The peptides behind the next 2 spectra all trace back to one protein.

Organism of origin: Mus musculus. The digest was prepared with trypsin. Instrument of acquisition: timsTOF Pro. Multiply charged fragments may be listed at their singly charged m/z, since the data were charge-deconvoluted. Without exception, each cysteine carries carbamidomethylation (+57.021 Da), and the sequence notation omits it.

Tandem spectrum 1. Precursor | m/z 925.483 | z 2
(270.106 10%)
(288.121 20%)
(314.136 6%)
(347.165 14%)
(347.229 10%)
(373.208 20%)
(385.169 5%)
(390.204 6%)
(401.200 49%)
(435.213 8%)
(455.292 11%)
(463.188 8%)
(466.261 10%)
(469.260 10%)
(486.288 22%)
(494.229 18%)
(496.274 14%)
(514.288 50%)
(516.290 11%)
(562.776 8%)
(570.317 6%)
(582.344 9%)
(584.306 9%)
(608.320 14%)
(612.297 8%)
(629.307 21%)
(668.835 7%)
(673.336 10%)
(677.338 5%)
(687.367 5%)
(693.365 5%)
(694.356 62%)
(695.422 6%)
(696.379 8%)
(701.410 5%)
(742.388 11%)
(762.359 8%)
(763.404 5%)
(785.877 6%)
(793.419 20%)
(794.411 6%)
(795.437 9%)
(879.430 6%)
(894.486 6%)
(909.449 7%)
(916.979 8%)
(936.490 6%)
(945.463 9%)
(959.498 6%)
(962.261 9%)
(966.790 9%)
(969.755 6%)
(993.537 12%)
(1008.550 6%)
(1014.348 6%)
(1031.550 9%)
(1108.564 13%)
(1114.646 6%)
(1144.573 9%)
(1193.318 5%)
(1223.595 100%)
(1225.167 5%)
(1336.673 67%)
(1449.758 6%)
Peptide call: ATDLLLDDSLVSLFGN[+0.9840]R (0.95)
Peak assignments: 270.106 b(3)-H2O, 288.121 b(3), 347.165 y(3), 373.208 a(4), 401.200 b(4), 486.288 a(5), 494.229 y(4), 496.274 b(5)-H2O, 514.288 b(5), 612.297 y(11)²⁺, 668.835 y(12)²⁺, 677.338 y(6)-NH3, 694.356 y(6), 742.388 b(7), 793.419 y(7), 916.979 prec-NH3²⁺, 993.537 y(9), 1108.564 y(10), 1223.595 y(11), 1336.673 y(12), 1449.758 y(13)

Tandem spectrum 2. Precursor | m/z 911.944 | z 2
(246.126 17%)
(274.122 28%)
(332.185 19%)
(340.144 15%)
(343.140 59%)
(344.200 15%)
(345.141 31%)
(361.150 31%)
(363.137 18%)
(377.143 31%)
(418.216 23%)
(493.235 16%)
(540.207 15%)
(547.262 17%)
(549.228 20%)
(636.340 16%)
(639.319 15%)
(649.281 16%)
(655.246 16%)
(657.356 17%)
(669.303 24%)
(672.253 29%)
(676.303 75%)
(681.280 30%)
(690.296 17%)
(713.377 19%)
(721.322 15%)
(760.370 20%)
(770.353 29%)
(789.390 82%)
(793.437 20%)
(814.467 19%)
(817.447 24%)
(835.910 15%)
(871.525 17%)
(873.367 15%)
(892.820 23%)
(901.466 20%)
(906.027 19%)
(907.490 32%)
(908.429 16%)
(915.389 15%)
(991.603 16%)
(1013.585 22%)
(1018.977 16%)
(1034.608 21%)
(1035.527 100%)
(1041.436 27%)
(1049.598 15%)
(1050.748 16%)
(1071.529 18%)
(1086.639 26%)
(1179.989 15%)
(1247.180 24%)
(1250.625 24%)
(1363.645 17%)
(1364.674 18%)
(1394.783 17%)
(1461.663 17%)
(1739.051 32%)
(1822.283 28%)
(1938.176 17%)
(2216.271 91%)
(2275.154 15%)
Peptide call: CLSVNDVFVIEEWGR (0.99)
Peak assignments: 246.126 a(2), 274.122 b(2), 343.140 b(3)-H2O, 361.150 b(3), 418.216 y(3), 547.262 y(4), 672.253 b(6)-NH3, 676.303 y(5), 770.353 b(7)-H2O, 789.390 y(6), 1035.527 y(8), 1363.645 y(11)

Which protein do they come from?
Peroxiredoxin-5, mitochondrial (Prdx5, P99029).

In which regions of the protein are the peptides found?
CLSVNDVFVIEEWGR (121-135), ATDLLLDDSLVSLFGNR (156-172).

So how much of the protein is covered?
Of the 210 residues in the protein, the peptides cover 32, or 15%.